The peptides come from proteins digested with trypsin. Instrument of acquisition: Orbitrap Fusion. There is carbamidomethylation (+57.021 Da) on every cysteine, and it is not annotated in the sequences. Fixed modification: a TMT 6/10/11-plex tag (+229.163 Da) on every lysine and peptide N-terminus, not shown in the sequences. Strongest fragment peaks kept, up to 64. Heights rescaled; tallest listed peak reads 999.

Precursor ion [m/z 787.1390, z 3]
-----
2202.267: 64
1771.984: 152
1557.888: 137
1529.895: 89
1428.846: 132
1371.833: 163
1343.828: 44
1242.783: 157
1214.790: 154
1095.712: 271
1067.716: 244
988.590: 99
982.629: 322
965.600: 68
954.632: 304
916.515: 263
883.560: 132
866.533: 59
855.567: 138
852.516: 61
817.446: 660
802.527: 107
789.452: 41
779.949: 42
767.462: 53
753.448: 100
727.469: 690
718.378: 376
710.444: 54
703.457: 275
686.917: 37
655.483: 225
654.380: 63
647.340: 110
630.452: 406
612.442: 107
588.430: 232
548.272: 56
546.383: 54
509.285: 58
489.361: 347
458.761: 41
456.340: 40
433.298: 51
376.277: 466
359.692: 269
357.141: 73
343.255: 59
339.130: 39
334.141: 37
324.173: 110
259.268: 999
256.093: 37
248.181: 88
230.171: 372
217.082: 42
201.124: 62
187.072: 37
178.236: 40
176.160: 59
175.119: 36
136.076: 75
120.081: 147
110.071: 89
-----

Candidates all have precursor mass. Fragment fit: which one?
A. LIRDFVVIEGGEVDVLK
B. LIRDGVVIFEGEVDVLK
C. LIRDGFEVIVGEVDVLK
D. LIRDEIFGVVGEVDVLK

It is B, LIRDGVVIFEGEVDVLK.

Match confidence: confident, 99%
Peak labels: 120.081 (imm F), 187.072 (int(EG)), 230.171 (cleaved tag), 334.141 (int(FEG)), 343.255 (b1), 376.277 (y1), 456.340 (b2), 489.361 (y2), 588.430 (y3), 612.442 (b3), 703.457 (y4), 710.444 (b4-NH3), 727.469 (b4), 767.462 (b5-NH3), 779.949 (y12-NH3(2+)), 802.527 (y5), 855.567 (a6), 866.533 (b6-NH3), 883.560 (b6), 954.632 (a7), 965.600 (b7-NH3), 982.629 (b7), 988.590 (y7), 1067.716 (a8), 1095.712 (b8), 1214.790 (a9), 1242.783 (b9), 1343.828 (a10), 1371.833 (b10), 1428.846 (b11), 1529.895 (a12), 1557.888 (b12), 1771.984 (b14)